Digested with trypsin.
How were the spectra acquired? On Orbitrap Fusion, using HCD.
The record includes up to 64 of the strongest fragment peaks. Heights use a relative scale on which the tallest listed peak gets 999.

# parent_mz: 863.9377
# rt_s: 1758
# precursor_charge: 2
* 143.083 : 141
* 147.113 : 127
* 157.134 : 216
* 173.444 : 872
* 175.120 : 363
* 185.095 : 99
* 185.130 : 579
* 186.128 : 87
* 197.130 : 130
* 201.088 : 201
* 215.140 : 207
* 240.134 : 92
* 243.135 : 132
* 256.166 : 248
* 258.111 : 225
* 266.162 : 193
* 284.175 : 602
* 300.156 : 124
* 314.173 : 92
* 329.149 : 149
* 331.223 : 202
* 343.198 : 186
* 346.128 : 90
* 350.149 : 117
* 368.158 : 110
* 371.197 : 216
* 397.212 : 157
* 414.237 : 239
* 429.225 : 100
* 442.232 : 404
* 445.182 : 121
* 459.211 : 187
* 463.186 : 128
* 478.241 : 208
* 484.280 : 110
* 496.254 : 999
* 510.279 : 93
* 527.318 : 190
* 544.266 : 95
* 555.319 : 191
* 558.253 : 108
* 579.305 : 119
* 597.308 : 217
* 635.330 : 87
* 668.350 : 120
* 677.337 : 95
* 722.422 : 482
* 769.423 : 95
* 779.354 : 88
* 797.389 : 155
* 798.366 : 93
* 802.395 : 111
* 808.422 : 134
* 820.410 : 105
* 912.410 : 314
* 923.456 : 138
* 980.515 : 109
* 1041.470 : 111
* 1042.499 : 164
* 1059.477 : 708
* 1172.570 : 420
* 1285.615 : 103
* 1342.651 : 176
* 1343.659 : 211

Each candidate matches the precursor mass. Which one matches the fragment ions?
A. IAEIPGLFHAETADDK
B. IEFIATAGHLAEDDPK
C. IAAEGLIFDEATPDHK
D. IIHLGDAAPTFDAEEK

C
b and y ions that find a matching peak: 3 for A, 2 for B, 13 for C and 1 for D.

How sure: 99%
Fragment ions: 147.113 [y1] | 284.175 [y2] | 496.254 [y4] | 597.308 [y5] | 668.350 [y6] | 797.389 [y7] | 912.410 [y8] | 1059.477 [y9] | 1172.570 [y10] | 1342.651 [y12] | 185.130 [b2] | 256.166 [b3] | 442.232 [b5] | 555.319 [b6] | 266.162 [y2-H2O] | 478.241 [y4-H2O] | 779.354 [y7-H2O] | 1041.470 [y9-H2O] | 157.134 [a2] | 414.237 [a5] | 527.318 [a6] | 143.083 [internal-AA] | 201.088 [internal-AE] | 258.111 [internal-AEG] | 300.156 [internal-EGL] | 329.149 [internal-AAEG] | 350.149 [internal-PDH] | 371.197 [internal-AEGL] | 463.186 [internal-FDEA] | 1343.659 [y12 M+1]